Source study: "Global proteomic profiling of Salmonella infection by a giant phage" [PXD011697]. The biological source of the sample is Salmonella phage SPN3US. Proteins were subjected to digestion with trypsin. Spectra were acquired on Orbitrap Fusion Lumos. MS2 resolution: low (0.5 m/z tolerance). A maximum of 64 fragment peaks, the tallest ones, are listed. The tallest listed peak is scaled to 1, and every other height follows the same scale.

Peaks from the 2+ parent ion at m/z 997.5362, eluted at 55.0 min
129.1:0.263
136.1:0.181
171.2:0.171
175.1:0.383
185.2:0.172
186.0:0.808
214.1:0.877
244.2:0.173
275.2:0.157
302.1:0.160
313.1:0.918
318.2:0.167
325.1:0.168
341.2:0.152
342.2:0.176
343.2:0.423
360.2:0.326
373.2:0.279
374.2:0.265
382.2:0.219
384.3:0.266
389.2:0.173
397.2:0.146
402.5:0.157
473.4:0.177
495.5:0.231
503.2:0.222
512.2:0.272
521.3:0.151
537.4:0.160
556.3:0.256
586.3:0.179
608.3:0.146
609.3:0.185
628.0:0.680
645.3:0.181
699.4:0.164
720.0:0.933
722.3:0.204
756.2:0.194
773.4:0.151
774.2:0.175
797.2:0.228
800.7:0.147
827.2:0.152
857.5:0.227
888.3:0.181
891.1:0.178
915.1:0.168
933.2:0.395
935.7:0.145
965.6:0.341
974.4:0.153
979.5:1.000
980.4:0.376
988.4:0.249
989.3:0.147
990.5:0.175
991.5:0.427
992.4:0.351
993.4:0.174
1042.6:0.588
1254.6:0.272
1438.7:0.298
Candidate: NVVAGDPSPDGQGTLLIK(cam)R, probability 90%
Modified residues: carbamidomethylation on K18
Mass error: -0.7 ppm
Matched intensity: 49%
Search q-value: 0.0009
Peak annotations: 720.0 is y13²⁺, 313.1 is b3, 214.1 is b2, 186.0 is a2, 628.0 is y11²⁺, 1042.6 is y9, 991.5 is b11-H2O, 343.2 is y2-NH3, 175.1 is y1, 360.2 is y2, 1438.7 is y13, 1254.6 is y11, 384.3 is b4, 556.3 is b6, 988.4 is p-H2O²⁺, 857.5 is y7, 722.3 is b8-H2O, 586.3 is y4, 891.1 is y17²⁺, 473.4 is y3, 342.2 is y2-H2O, 699.4 is y5